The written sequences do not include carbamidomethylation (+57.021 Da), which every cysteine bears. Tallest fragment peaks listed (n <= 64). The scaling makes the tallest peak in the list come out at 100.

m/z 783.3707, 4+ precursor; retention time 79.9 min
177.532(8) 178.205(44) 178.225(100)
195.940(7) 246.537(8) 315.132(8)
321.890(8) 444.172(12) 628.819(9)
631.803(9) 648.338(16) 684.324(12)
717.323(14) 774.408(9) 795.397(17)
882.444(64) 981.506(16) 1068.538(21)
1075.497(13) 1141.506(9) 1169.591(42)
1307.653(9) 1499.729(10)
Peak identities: y(5) = 648.338, y(6) +F = 795.397, y(7) +S = 882.444, y(8) +V = 981.506, y(9) +S = 1068.538, y(10) +T = 1169.591, y(13) +CGI = 1499.729, b(3) +ADQ = 315.132, b(4) +E = 444.172, b(19)(2+) = 1075.497
Top hit: ADQELMTYSHDNIICGITSVSFSK(+114.04)SGR
Reliability: 0.90
Elemental formula: C131H208N38O47S2
Theoretical neutral mass: 3129.4495 Da
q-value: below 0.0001
Taxon: Homo sapiens
Observed mass: 3129.454 Da
Residues the ladder does not order: A1-Q3, L5-I14, C15-I17, S23-R27

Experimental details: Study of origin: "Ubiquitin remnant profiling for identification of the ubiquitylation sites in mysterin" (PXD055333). Taxonomy: Homo sapiens. Sample details: strain: HEK293T; material: cells; genotype: mysterin RING finger and ATPase mutant (H4014N/K2426A/K2775A) overexpression; extract: K-ε-GG ubiquitin remnant peptide enrichment. Protease: trypsin. Which instrument and fragmentation? Orbitrap Fusion Lumos and HCD.